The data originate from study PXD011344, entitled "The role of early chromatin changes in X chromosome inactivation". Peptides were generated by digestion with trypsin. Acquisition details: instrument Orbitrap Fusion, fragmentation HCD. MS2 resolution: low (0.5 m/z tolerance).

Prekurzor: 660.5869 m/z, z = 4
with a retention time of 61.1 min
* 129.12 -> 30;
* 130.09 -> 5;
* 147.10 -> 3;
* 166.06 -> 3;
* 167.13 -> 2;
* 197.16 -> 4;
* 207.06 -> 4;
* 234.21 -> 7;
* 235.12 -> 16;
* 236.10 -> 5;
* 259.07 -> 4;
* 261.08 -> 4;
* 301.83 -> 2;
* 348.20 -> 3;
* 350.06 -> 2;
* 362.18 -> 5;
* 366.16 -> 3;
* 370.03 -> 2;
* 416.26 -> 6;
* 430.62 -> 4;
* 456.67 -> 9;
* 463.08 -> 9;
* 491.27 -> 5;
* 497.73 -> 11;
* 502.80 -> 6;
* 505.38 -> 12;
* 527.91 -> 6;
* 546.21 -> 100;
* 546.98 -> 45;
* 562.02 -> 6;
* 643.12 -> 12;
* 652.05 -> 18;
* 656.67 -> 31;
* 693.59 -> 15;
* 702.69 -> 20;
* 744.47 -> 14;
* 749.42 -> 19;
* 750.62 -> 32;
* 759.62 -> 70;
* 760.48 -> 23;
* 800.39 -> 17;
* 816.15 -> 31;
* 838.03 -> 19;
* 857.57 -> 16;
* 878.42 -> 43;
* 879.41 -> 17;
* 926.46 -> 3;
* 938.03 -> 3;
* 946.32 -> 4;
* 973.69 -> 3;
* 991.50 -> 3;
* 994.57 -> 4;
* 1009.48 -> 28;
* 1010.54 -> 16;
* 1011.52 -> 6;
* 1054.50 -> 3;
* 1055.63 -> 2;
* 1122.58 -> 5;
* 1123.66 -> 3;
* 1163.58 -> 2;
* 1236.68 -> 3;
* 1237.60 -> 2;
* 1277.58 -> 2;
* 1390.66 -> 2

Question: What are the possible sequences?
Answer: KLLEDRVAEFTTNLMEEEEKSK [99%]

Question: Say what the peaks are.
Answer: 147.10 (y1) | 234.21 (y2) | 362.18 (y3) | 491.27 (y4) | 749.42 (y6) | 878.42 (y7) | 1009.48 (y8) | 505.38 (y8 2+) | 1122.58 (y9) | 562.02 (y9 2+) | 1236.68 (y10) | 800.39 (y20 3+) | 838.03 (y21 3+) | 1054.50 (b9) | 527.91 (b9 2+) | 652.05 (b11 2+) | 702.69 (b12 2+) | 759.62 (b13 2+) | 816.15 (b14 2+) | 946.32 (b16 2+) | 129.12 (y1-H2O) | 991.50 (y8-H2O) | 643.12 (b11-H2O 2+) | 693.59 (b12-H2O 2+) | 750.62 (b13-H2O 2+) | 879.41 (y7 M+1) | 1055.63 (b9 M+1) | 1123.66 (y9 M+1) | 1237.60 (y10 M+1)